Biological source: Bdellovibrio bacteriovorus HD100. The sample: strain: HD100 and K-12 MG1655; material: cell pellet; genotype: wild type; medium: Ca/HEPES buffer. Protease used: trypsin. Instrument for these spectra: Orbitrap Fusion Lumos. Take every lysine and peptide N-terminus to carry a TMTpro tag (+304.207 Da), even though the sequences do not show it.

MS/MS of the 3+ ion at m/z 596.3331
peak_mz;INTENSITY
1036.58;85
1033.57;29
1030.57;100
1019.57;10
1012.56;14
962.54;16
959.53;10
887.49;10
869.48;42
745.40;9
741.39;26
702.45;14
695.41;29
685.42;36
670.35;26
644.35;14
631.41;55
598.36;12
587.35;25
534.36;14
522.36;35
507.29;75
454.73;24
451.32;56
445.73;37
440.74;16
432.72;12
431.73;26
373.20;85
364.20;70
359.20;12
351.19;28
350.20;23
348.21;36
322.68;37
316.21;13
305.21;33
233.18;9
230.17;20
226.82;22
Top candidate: AMHTYLAPM(+15.99)K [very high, 99%]
Elemental formula: C68[13C]14H133N15[15N]4O20S2 | Calculated mass: 1785.9767 Da | Error: +0.4 ppm | Backbone bonds with an ion: 7 of 9 | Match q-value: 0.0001 | Source protein: uroporphyrinogen decarboxylase (hemE, Q6MHT6) | Position in protein: 291-300 | Residues the ladder does not order: A1-M2, L6-A7
Peak labels:
- y1, 451.32
- y2, 598.36
- y3, 695.41
- y3++, 348.21
- b2, 507.29
- b3, 644.35
- b3++, 322.68
- b4, 745.40
- b4++, 373.20
- b5++, 454.73
- y2-CH4SO, 534.36
- y3-CH4SO, 631.41
- y3-CH4SO++, 316.21
- y4-CH4SO, 702.45
- b4-H2O++, 364.20
- b5-H2O++, 445.73
- cleaved tag, 305.21